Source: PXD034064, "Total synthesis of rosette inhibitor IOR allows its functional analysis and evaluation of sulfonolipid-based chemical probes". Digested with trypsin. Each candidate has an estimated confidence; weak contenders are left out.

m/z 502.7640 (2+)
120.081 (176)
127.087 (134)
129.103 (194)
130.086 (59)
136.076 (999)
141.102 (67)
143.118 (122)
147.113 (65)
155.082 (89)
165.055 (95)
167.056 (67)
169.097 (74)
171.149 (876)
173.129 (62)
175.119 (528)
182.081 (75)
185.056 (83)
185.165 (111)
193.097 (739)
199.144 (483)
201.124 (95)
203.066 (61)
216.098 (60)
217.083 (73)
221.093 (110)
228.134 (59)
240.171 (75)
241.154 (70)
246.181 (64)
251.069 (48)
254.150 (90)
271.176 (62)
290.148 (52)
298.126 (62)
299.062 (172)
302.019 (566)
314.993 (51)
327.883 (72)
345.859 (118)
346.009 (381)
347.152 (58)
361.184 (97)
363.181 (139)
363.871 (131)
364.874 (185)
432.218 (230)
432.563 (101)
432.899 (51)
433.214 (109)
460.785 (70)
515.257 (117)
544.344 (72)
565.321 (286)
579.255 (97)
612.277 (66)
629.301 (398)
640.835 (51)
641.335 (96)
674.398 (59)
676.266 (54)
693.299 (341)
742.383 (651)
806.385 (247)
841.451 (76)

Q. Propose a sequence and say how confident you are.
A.
- VVINM[Oxidation]AADR 99%

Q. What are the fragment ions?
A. y1 = 175.119; y2 = 290.148; y3 = 361.184; y4 = 432.218; y5 = 579.255; y6 = 693.299; y6²⁺ = 347.152; y7 = 806.385; b2 = 199.144; y5-CH4SO = 515.257; y6-CH4SO = 629.301; y6-NH3 = 676.266; y7-CH4SO = 742.383; y8-CH4SO = 841.451; a2 = 171.149

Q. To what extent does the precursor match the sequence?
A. The calculated m/z comes out at 502.7633, for an error of +1.4 ppm.